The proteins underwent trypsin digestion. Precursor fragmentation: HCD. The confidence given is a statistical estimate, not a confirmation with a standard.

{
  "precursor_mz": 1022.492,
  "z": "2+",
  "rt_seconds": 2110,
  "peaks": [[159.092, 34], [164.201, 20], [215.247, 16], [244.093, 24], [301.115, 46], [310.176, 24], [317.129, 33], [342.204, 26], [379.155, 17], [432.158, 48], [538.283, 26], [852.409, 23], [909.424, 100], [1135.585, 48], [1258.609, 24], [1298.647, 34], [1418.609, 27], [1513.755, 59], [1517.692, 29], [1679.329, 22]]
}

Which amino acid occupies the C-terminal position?
Lysine, i.e. K.

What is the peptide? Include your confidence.
MGQDVSQYIIGNAEDIYK
Chance of being right: 99%

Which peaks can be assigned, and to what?
244.093 is int. QD; 301.115 is int. GQD; 310.176 is y2; 317.129 is b3; 432.158 is b4; 538.283 is y4; 852.409 is y7; 909.424 is y8; 1135.585 is y10; 1298.647 is y11; 1513.755 is y13

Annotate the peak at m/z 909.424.
The ion observed at m/z 909.424 is y8. It represents the last 8 residues (GNAEDIYK), charge 1+.

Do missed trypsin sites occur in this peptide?
Missed cleavages: none.

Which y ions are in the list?
y2, y4, y7, y8, y10, y11 and y13.